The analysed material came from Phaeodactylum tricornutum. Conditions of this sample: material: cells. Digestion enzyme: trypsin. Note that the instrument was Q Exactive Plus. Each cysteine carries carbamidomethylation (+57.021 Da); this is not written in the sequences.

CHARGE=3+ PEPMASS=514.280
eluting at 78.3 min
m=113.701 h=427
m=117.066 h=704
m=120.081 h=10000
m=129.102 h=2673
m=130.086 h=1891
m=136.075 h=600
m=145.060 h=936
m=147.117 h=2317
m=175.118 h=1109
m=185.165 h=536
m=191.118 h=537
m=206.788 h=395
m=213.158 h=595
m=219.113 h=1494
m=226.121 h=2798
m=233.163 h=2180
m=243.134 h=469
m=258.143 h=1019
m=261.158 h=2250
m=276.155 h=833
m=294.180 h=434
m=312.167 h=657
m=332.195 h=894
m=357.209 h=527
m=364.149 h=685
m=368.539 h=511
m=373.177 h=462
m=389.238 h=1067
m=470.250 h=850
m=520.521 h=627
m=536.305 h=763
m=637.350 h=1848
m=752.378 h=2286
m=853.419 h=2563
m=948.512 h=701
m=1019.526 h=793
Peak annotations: 276.155 = y2, 389.238 = y3, 536.305 = y4, 637.350 = y5, 752.378 = y6, 853.419 = y7, 145.060 = b2, 357.209 = b4, 129.102 = y1-H2O, 130.086 = y1-NH3, 258.143 = y2-H2O, 948.512 = y8-H2O, 1019.526 = y9-H2O, 226.121 = b3-H2O, 117.066 = a2, 185.165 = VI-CO internal, 191.118 = FA-CO internal, 213.158 = VI internal, 219.113 = FA internal, 233.163 = IF-CO internal, 243.134 = LE internal, 261.158 = IF internal, 332.195 = IFA internal, 364.149 = DTF internal, 120.081 = Imm-F
Assignment: GSVIFALTDTFLEK (firm)
PTMs: none
Formula: C72H113N15O22
Monoisotopic mass: 1539.8185 Da
Explained intensity: 83%
Backbone bonds with an ion: 8 of 13
Species: Phaeodactylum tricornutum